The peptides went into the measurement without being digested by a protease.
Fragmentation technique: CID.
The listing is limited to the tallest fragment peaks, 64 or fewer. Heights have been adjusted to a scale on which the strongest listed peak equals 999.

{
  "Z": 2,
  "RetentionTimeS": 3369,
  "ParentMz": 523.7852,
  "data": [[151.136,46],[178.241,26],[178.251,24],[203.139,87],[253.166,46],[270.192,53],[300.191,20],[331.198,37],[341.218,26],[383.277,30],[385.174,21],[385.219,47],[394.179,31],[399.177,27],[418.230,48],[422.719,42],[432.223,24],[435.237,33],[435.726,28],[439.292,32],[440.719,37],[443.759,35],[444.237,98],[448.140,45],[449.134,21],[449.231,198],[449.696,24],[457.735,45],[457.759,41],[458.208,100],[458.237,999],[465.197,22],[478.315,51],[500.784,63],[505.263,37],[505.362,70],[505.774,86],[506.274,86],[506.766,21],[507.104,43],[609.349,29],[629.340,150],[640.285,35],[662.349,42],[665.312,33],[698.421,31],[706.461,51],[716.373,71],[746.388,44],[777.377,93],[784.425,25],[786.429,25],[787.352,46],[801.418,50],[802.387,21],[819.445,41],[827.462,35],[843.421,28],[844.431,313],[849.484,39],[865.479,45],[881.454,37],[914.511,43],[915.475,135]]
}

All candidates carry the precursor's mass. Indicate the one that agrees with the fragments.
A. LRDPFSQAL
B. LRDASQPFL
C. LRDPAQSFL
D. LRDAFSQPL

Option A.

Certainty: near certain, 99%
Matched peaks: y(2) at 203.139, b(2)-NH3 at 253.166, b(2) at 270.192, y(3) at 331.198, b(3) at 385.219, y(4) at 418.230, b(7)^2 at 422.719, b(8)-H2O^2 at 449.231, b(8)^2 at 458.237, b(5) at 629.340, y(6) at 662.349, b(6) at 716.373, y(7) at 777.377, b(7) at 844.431, b(8) at 915.475